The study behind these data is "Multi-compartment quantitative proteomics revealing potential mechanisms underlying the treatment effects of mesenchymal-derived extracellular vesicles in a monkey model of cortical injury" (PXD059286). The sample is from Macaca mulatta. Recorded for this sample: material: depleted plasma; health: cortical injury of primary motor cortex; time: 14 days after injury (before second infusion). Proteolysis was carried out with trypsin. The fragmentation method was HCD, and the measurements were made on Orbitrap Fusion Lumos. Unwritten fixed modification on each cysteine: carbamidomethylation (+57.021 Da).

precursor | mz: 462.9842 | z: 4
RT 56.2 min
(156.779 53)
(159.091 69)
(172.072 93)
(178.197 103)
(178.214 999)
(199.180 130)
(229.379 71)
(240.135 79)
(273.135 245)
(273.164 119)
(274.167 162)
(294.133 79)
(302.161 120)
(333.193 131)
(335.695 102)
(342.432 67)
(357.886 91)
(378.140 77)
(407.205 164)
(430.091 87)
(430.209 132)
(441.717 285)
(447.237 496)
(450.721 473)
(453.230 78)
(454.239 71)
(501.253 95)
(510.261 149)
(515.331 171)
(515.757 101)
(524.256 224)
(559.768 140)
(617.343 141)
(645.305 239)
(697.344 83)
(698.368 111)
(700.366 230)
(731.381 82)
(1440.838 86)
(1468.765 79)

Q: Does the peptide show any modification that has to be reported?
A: Nope.

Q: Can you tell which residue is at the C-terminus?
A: It is lysine (K).

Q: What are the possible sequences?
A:
1. YLRGAHDSFANGINWK 99%

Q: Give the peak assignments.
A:
- immonium W, 159.091
- internal NG, 172.072
- y(2), 333.193
- b(7)(2+), 407.205
- y(11)(3+), 430.209
- b(8)-H2O(2+), 441.717
- y(3), 447.237
- b(8)(2+), 450.721
- b(9)(2+), 524.256
- b(10)(2+), 559.768
- y(5), 617.343
- b(12)(2+), 645.305
- b(6), 698.368
- y(6), 731.381

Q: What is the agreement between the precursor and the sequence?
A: The calculated m/z is 462.9840, so the error is +0.5 ppm.

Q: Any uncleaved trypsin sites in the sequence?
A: 1; cleavage was missed after R3.

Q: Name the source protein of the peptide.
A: Ficolin 2 (LOC100427524, A0A5F8AQE9), residues 303 to 318.

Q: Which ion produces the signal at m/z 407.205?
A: The identity of the m/z 407.205 peak is b(7)(2+): the first 7 residues (YLRGAHD), charge 2+.